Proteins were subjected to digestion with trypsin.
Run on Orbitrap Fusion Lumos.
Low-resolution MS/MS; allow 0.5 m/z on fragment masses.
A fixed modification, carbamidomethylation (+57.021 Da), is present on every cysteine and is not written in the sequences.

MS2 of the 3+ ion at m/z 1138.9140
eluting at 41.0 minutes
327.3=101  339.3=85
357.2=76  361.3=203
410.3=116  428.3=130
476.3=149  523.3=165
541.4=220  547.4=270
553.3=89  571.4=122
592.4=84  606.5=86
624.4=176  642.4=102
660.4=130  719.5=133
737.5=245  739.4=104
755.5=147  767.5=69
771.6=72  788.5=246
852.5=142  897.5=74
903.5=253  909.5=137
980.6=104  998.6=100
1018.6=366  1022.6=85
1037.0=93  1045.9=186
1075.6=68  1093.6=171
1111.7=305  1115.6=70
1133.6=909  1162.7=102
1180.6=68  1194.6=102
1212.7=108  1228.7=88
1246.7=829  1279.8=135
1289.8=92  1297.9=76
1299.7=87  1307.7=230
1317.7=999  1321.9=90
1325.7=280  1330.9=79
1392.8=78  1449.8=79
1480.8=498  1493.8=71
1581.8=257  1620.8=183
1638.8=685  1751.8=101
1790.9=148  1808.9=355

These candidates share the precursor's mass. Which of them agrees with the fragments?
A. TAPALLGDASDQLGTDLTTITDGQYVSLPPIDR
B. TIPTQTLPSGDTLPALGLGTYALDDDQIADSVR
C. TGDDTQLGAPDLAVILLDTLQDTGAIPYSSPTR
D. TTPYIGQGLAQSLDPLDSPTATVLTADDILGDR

TIPTQTLPSGDTLPALGLGTYALDDDQIADSVR, choice B. Series b and y, matched ions: 4 for A, 25 for B, 5 for C and 1 for D.

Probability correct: 99%
Fragment annotation: y3 at 361.3, y4 at 476.3, y5 at 547.4, y6 at 660.4, y7 at 788.5, y8 at 903.5, y9 at 1018.6, y10 at 1133.6, y11 at 1246.7, y12 at 1317.7, y13 at 1480.8, y14 at 1581.8, y15 at 1638.8, y16 at 1751.8, y17 at 1808.9, y20^2 at 1045.9, y26^2 at 1330.9, b5 at 541.4, b6 at 642.4, b7 at 755.5, b8 at 852.5, b11 at 1111.7, b12 at 1212.7, b13 at 1325.7, b15 at 1493.8, y7-17 at 771.6, y10-18 at 1115.6, y11-18 at 1228.7, y12-18 at 1299.7, y17-18 at 1790.9, y26-18^2 at 1321.9, b5-18 at 523.3, b6-18 at 624.4, b7-18 at 737.5, b12-18 at 1194.6, b13-18 at 1307.7, a13 at 1297.9, b32^2 or y15-18 at 1620.8